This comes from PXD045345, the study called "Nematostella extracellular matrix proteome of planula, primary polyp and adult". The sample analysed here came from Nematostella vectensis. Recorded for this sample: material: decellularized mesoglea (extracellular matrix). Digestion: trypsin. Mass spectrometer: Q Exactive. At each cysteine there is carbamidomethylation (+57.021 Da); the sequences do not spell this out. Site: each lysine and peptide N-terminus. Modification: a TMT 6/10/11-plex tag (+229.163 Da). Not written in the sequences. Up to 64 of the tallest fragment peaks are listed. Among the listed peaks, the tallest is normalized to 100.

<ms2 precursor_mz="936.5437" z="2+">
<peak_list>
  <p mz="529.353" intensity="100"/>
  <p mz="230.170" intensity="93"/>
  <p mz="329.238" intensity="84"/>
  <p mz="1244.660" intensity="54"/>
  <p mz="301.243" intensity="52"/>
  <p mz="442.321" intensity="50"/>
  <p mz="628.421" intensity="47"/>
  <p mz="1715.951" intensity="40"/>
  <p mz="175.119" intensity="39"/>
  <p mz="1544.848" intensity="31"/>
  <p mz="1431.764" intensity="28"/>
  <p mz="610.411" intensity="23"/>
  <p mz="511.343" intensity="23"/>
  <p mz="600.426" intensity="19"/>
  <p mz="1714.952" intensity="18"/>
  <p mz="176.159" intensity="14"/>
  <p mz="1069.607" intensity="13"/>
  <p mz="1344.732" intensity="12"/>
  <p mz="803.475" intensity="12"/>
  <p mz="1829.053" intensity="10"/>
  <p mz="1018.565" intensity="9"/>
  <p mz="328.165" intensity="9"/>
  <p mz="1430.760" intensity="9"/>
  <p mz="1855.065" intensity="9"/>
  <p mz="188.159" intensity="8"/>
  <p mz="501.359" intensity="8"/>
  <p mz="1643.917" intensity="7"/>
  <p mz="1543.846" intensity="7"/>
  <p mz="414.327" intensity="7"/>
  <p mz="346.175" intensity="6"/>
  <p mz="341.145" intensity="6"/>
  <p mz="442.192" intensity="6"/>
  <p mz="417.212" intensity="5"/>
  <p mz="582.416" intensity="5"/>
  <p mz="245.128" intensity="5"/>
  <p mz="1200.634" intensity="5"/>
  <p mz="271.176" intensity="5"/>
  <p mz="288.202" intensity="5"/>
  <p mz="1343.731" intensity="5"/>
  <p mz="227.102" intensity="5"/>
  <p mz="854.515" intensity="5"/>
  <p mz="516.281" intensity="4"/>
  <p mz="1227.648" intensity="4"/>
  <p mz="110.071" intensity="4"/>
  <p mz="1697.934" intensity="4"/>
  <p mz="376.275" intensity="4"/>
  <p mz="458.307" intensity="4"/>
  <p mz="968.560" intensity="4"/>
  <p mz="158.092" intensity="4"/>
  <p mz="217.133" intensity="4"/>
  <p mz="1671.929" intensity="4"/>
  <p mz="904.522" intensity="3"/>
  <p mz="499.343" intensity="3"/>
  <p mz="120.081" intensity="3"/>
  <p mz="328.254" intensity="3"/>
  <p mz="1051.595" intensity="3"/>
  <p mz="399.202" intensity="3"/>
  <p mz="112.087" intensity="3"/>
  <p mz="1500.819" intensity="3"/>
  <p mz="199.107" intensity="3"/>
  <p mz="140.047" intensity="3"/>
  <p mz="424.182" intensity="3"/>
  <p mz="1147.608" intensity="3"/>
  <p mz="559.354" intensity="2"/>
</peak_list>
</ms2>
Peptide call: VLSVPENTPFTAVLR 99%
Mods: only the fixed ones
Theoretical neutral mass: 1871.0719 Da
Precursor error: +0.5 ppm
Share of listed intensity explained: 77%
Bonds covered: 12 of 14
Protein: Ubiquitin-fold modifier 1 (NEMVEDRAFT_v1g87714, A7RN57)
Residues: 19-33
Organism: Nematostella vectensis
Precursor neutral mass: 1871.073 Da
Peak assignments: 175.119 y_1, 288.202 y_2, 458.307 y_4, 559.354 y_5, 803.475 y_7, 904.522 y_8, 1018.565 y_9, 1147.608 y_10, 1244.660 y_11, 1343.731 y_12, 1430.760 y_13, 1543.846 y_14, 329.238 b_1, 442.321 b_2, 529.353 b_3, 628.421 b_4, 854.515 b_6, 968.560 b_7, 1069.607 b_8, 158.092 y_1-NH3, 271.176 y_2-NH3, 511.343 b_3-H2O, 610.411 b_4-H2O, 1051.595 b_8-H2O, 301.243 a_1, 414.327 a_2, 501.359 a_3, 600.426 a_4, 199.107 int(TP), 217.133 int(PF-CO), 227.102 int(PE), 245.128 int(PF), 328.165 int(TPF-H2O), 341.145 int(PEN), 346.175 int(TPF), 417.212 int(PFTA), 442.192 int(PENT), 516.281 int(PFTAV), 112.087 Imm-R-NH3, 120.081 Imm-F, 230.170 tag ion